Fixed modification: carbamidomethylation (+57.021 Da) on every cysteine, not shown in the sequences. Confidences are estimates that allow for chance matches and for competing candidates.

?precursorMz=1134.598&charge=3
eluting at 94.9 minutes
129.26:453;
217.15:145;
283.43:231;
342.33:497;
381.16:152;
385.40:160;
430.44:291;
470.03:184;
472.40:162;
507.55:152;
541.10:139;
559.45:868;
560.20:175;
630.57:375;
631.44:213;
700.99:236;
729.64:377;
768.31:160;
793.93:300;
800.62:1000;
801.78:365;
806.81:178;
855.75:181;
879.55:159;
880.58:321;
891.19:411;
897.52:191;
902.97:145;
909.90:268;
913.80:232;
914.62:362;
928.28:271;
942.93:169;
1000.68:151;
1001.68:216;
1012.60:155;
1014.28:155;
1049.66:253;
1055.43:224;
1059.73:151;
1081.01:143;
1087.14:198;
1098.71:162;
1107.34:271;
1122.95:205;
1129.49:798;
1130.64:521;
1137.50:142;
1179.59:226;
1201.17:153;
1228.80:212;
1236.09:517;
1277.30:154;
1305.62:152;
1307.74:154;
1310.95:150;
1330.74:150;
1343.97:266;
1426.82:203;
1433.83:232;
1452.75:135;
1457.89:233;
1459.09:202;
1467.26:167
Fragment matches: y5 (559.45), y6 (630.57), y7 (729.64), y8 (800.62), y9 (913.80), y10 (1000.68), y11 (1129.49), y12 (1228.80), y17^2 (879.55), y18^2 (928.28), b20^2 (1087.14), b22^2 (1201.17), b17-18^2 (914.62), y8 M+1 (801.78), y11 M+1 (1130.64)
Leading candidate: LKPPFPANMGLYGCPTTVNNVESIAVAGTILR with an M+1 precursor
Assignment confidence: medium, 80%
Not ruled out: something else [very low, 20%]
Measured neutral mass: 3400.772 Da (M+1 peak)

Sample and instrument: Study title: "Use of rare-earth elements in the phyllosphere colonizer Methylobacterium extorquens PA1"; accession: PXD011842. The sample was taken from Methylorubrum extorquens PA1. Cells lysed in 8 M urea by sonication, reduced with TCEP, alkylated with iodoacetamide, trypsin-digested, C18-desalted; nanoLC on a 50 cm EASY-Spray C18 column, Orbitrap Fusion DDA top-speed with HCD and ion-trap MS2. Sample conditions: strain: PA1; material: bacterial cells. Proteins were subjected to digestion with trypsin. Instrument: Orbitrap Fusion (fragmentation by HCD). Fragment m/z values are accurate only to about 0.5.